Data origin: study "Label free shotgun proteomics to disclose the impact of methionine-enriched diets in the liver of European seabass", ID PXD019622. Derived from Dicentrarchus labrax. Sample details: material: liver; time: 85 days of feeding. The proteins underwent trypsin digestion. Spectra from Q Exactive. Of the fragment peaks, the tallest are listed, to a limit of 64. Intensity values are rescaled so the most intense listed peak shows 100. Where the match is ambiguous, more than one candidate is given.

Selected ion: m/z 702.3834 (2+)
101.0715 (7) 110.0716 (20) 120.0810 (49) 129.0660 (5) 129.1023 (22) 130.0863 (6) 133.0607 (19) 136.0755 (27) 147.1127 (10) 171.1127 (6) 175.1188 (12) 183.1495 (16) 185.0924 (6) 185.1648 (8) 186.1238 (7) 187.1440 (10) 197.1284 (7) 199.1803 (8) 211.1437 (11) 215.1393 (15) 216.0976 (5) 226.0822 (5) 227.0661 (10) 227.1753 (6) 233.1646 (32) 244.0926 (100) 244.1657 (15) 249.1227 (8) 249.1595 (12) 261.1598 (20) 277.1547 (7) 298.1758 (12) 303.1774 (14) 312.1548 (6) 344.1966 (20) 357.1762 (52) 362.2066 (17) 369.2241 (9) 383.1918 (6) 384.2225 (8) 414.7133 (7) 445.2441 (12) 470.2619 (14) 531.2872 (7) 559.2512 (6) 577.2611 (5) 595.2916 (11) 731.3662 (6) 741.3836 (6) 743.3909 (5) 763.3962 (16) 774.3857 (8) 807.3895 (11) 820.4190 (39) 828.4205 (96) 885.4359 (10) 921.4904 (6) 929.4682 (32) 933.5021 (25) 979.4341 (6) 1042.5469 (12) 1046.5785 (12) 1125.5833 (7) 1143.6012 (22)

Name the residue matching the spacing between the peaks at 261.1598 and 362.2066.
Measured gap 101.0468 versus residue mass 101.0477: a match to threonine (T).

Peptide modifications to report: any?
The answer is no.

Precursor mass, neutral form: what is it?
From (m/z − 1.00728) × 2 we get 1402.752 Da.

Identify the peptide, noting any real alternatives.
- IFTLTPAEVEQR, almost certain, 99%

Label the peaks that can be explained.
828.4205  y(7)
357.1762  int(VEQ)
120.0810  Imm-F
929.4682  y(8)
233.1646  a(2)
1143.6012  y(10)
261.1598  b(2)
344.1966  b(3)-H2O
362.2066  b(3)
303.1774  y(2)
175.1188  y(1)
1042.5469  y(9)
531.2872  y(4)
101.0715  Imm-Q
1125.5833  y(10)-H2O
414.7133  y(7)^2+
731.3662  y(6)

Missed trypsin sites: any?
No missed sites.

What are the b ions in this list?
b2 and b3.

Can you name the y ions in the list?
y1, y2, y4, y6, y7, y8, y9 and y10.

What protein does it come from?
Sorting nexin-17 (snx17, A0A8C4EUJ5), residues 63 to 74.